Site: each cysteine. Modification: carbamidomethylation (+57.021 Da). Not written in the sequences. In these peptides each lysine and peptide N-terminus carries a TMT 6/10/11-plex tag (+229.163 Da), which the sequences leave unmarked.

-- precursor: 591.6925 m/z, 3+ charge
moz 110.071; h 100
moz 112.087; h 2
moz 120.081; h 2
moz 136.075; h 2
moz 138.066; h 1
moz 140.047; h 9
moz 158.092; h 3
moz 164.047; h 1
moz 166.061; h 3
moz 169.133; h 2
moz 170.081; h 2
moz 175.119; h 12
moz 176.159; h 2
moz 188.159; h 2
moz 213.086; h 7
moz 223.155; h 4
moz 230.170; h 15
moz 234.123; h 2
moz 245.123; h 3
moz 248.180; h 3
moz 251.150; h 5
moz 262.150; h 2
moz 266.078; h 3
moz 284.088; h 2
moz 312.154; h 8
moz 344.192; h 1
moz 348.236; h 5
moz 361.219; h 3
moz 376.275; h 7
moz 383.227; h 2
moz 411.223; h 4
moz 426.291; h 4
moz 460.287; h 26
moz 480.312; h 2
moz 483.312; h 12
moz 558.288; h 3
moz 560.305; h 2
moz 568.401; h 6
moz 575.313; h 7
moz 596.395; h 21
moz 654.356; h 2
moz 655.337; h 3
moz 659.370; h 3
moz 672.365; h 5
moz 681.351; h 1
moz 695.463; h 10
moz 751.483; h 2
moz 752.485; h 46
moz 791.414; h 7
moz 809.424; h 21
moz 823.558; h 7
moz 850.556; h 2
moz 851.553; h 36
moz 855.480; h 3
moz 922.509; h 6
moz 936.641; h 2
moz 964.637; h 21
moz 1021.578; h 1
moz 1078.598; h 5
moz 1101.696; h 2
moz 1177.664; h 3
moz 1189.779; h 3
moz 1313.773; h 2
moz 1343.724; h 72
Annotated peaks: y1 at 175.119, y2 at 262.150, y3 at 361.219, y4 at 460.287, y5 at 575.313, y6 at 672.365, y7 at 809.424, y8 at 922.509, y9 at 1021.578, y10 at 1078.598, y11 at 1177.664, b2 at 426.291, b3 at 483.312, b4 at 596.395, b5 at 695.463, b6 at 752.485, b7 at 851.553, b8 at 964.637, b9 at 1101.696, b11 at 1313.773, y1-17 at 158.092, y2-17 at 245.123, y3-17 at 344.192, y5-17 at 558.288, y6-18 at 654.356, y6-17 at 655.337, y7-18 at 791.414, a4 at 568.401, a7 at 823.558, a8 at 936.641, internal-PD at 213.086, internal-LH-28 at 223.155, internal-LH at 251.150, internal-PDV at 312.154, internal-PDVV at 411.223, imm(H) at 110.071, imm(R-17) at 112.087, whole tag at 230.170
Sequence: PVGIVGVLHPDVVSR
ID confidence: 99%
Competing matches: none found
Elemental formula: C78[13C]4H138N21[15N]O21; Calculated mass: 1772.0511 Da; Precursor error: +2.6 ppm; Matched intensity: 75%; Cleavages seen: 13 of 14; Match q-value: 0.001; Protein match: Phenylalanine--tRNA ligase beta subunit (NEMVEDRAFT_v1g188942, A7SEN4); Location: 555-569

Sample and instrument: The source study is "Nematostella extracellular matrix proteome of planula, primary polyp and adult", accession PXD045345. Source species: Nematostella vectensis. Digestion of the proteins employed trypsin. Instrument used: Q Exactive.